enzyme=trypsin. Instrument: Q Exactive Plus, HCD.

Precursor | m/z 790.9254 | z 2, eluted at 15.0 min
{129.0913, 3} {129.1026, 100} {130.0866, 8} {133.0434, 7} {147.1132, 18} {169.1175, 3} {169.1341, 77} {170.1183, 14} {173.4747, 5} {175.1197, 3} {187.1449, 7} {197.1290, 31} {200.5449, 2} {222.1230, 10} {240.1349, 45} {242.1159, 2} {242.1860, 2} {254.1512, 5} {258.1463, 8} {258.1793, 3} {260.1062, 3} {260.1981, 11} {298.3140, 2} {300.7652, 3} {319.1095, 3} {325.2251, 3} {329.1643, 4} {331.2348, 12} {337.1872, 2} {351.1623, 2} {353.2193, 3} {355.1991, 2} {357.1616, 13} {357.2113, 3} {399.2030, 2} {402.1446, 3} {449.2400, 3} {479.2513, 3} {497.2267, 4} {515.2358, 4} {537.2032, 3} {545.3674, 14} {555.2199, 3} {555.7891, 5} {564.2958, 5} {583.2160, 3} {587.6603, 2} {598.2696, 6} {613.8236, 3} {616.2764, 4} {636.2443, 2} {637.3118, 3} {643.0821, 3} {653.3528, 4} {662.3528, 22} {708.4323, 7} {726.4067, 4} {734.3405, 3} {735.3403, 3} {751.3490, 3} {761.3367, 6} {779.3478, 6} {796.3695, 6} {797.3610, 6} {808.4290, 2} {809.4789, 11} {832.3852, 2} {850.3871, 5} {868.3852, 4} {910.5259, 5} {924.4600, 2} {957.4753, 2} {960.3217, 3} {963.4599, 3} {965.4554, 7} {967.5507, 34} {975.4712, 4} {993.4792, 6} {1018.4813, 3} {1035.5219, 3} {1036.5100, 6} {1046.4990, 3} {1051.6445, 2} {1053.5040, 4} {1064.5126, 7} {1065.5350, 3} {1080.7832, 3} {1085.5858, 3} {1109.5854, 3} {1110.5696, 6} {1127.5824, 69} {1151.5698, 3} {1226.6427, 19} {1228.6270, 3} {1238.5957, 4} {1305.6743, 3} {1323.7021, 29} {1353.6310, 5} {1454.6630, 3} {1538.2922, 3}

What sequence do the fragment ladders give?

A neutral mass of 1579.836 Da follows from the precursor at m/z 790.9254 with charge 2+.

y ladder from the C-terminus, baseline water + proton = 19.018:
y1 147.1132: +128.0954 = K
y2 260.1981: +113.0849 = L/I
y3 331.2348: +71.0367 = A
y ion 545.3674: +214.1326 = possibly L/I + T
y ion 708.4323: +163.0649 = Y
y ion 809.4789: +101.0466 = T
y ion 910.5259: +101.0470 = T
y ion 967.5507: +57.0248 = G
y ion 1127.5824: +160.0317 = C(+57.02)
y ion 1226.6427: +99.0603 = V
y ion 1323.7021: +97.0594 = P
From the final y ion to the full peptide (MH+): 257.14 = possibly E + K, or R + T

Starting from a proton (1.007), the b series reads from the N-terminus:
b2 258.1463: +257.1390 = possibly E + K, or R + T
b3 355.1991: +97.0528 = P

Sequence with mass gaps: [gap 257.1390]PVC[Carbamidomethyl]GTTY[gap 214.1326]ALK. Each L may be isoleucine.

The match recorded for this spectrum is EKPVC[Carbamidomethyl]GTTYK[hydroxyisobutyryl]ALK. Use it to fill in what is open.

Gap 257.1390 -> EK (257.138)
Gap 214.1326 -> K[hydroxyisobutyryl] (214.132)
Whole peptide: calculated 1579.828 Da, measured 1579.836.

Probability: 90%
Fragment annotation: {"129.1026": "y1-H2O", "130.0866": "y1-NH3", "133.0434": "immonium C(cam)", "147.1132": "y1", "169.1341": "int(PV-CO)", "197.1290": "int(PV)", "240.1349": "b2-H2O", "242.1860": "y2-H2O", "258.1463": "b2", "260.1062": "int(VC[Carbamidomethyl])", "260.1981": "y2", "319.1095": "int(C[Carbamidomethyl]GT)", "325.2251": "int(KPV)", "331.2348": "y3", "337.1872": "b3-H2O", "355.1991": "b3", "357.1616": "int(PVC[Carbamidomethyl])", "449.2400": "int(YK[hydroxyisobutyryl]A)", "479.2513": "int(TYK[hydroxyisobutyryl])", "545.3674": "y4", "564.2958": "y9²⁺", "613.8236": "y10²⁺", "616.2764": "int(PVC[Carbamidomethyl]GTT)", "653.3528": "y11-H2O²⁺", "662.3528": "y11²⁺", "708.4323": "y5", "726.4067": "y12²⁺", "809.4789": "y6", "910.5259": "y7", "967.5507": "y8", "1127.5824": "y9", "1226.6427": "y10", "1323.7021": "y11"}